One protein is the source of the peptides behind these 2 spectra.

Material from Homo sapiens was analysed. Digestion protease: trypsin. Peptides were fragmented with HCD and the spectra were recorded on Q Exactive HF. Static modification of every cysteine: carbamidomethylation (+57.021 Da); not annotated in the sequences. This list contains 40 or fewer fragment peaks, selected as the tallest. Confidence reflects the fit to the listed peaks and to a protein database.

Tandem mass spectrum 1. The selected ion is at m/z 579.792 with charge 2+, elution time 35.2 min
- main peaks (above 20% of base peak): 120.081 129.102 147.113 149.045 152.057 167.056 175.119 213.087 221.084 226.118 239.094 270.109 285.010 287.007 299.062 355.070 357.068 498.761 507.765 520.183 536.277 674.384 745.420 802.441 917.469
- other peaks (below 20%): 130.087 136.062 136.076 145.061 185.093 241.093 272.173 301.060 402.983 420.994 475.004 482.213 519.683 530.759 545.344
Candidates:
* SGPDGAEEIKR, almost certain
Peak identities: y1 (175.119), y4 (545.344), y5 (674.384), y6 (745.420), y7 (802.441), y8 (917.469), y9++ (507.765), y10++ (536.277), b2 (145.061), y9-H2O++ (498.761), int. GPD (270.109)

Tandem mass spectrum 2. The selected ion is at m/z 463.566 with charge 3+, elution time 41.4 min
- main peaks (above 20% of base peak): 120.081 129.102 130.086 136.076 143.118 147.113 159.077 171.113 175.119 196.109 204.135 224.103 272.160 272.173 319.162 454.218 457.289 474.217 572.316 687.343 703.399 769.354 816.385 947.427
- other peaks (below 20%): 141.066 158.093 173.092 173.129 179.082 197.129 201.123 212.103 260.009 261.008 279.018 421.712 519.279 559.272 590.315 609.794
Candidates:
* VATGLMEDDGKPR, almost certain
Peak identities: y1 (175.119), y2 (272.173), y4 (457.289), y5 (572.316), y6 (687.343), y7 (816.385), y8 (947.427), y8++ (474.217), y11++ (609.794), b2 (171.113), b3 (272.160), y1-NH3 (158.093), a2 (143.118), int. TG-H2O (141.066), int. TG (159.077), int. AT (173.092)

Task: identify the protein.
Ribosomal protein S6 kinase alpha-1 (RPS6KA1, Q15418).

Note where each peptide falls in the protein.
SGPDGAEEIKR (307-317), VATGLMEDDGKPR (382-394).

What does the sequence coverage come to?
24/735 residues (3%).